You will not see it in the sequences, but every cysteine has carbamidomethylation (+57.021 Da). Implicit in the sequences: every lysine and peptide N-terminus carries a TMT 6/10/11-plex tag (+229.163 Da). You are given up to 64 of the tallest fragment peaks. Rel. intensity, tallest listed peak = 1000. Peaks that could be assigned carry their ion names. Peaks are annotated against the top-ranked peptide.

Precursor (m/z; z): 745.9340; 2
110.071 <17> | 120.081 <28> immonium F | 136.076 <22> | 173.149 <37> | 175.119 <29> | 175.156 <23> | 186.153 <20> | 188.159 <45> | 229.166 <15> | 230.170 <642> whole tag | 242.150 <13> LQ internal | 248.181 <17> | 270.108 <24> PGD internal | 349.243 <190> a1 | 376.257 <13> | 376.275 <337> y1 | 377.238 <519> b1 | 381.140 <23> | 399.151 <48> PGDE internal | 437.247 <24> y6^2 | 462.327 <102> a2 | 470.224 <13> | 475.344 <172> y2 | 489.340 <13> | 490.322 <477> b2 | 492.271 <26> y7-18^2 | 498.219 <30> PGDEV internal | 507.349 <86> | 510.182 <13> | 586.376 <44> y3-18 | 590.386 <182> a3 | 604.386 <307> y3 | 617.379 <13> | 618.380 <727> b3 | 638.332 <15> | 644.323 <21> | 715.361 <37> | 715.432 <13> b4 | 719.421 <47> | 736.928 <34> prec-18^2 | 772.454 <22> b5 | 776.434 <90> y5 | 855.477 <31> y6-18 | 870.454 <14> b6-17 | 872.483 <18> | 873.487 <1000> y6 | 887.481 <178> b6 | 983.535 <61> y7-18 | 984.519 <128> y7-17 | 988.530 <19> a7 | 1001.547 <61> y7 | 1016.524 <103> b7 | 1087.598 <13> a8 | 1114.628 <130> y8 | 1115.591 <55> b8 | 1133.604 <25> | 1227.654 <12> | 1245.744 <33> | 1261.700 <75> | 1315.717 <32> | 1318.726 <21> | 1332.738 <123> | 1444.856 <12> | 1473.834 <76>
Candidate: FLQPGDEVK (99%)
Modified residues: only the fixed ones; Elemental formula: C63[13C]8H113N13[15N]2O19; Calculated monoisotopic mass: 1489.8546 Da; Mass error: -0.8 ppm; Backbone bonds with an ion: 8 of 8; From protein: Uncharacterized protein SAV0968 (SAV0968, Q99VC2); Protein's organism: Staphylococcus aureus

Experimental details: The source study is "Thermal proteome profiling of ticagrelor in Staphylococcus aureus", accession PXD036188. Sample species: Staphylococcus aureus. Proteolytic enzyme: trypsin. The mass spectrometer was Q Exactive.